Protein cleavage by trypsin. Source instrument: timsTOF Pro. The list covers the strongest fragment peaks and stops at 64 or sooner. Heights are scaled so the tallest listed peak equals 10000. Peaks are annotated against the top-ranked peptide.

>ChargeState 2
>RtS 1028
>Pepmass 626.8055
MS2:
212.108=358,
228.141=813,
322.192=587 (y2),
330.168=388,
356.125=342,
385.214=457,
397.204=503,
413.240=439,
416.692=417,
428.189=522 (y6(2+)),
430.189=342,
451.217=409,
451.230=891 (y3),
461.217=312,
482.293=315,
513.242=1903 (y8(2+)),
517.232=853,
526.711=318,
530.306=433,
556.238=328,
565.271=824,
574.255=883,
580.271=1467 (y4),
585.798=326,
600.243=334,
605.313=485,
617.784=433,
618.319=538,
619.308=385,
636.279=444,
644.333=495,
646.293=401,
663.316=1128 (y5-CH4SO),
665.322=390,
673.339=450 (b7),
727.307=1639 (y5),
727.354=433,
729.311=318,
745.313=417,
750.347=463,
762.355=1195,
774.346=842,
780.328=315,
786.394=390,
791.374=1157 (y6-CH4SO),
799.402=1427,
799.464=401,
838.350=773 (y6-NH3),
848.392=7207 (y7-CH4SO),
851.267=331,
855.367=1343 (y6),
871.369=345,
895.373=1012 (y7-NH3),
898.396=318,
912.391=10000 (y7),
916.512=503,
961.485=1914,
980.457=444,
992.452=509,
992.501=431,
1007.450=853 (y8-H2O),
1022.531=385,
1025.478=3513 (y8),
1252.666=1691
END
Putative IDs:
#1 AGVLGQM[Oxidation]EEFR (99%)
Calculated monoisotopic mass: 1251.5918 Da | Precursor error: +3.7 ppm | Matched intensity: 57% | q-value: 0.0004 | Measured neutral mass: 1251.596 Da | Residues whose order the peaks leave open: A1-V3, F10-R11